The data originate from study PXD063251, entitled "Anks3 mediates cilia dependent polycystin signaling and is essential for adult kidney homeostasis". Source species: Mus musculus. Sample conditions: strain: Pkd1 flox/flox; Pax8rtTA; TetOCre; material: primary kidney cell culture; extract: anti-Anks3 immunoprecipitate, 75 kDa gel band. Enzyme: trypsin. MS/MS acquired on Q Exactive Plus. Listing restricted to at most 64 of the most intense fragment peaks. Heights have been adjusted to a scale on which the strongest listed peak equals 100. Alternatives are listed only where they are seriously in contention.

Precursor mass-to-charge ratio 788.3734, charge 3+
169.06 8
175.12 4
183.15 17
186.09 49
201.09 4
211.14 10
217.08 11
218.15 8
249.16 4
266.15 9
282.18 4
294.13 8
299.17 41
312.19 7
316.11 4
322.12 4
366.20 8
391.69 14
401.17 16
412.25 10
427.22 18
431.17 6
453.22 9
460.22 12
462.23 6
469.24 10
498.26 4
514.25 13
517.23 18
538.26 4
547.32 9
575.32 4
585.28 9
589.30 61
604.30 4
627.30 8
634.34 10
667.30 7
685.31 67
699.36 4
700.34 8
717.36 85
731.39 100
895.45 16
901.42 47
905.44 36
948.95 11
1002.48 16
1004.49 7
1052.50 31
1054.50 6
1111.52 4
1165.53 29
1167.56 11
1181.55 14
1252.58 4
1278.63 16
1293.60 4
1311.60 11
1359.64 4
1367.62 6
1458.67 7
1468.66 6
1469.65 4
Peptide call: TDKGDPAPITDAEFC[Propionamide]PSSEIAK - fairly high
Modified residues: propionamide on C15
Chemical formula: C101H159N25O38S
Theoretical neutral mass: 2362.0999 Da
Cleavages seen: 13 of 21
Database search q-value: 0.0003
Source protein: Pleckstrin homology domain-containing family G member 3 (Plekhg3, Q4VAC9)
Protein positions: 915-936
Taxon: Mus musculus
Order not fixed by the main ion series: T1-D2, K3-D5, P6-A7, S17-I20, A21-K22
Labelled peaks: y7 (731.39) | b7 (685.31) | y8 (905.44) | y9 (1052.50) | b12-NH3 (1165.53) | b5 (517.23) | internal PITD (427.22) | internal PI-CO (183.15) | b9 (895.45) | internal PSSE (401.17) | b8++ (391.69) | y10 (1181.55) | internal PSSEI (514.25) | b2 (217.08) | b13 (1311.60) | y6 (634.34) | internal PI (211.14) | y8++ (453.22) | internal PAP (266.15) | internal PSSEIA (585.28) | y2 (218.15) | internal PITDAE (627.30) | internal FC[Propionamide]-CO (294.13) | y7++ (366.20) | internal PIT (312.19) | b14 (1458.67) | b7-H2O (667.30) | y13 (1468.66) | y12 (1367.62) | internal AE (201.09) | internal API (282.18) | internal PITDA (498.26) | internal DAE (316.11) | internal FC[Propionamide] (322.12) | b13-H2O (1293.60) | y11 (1252.58) | b11 (1111.52)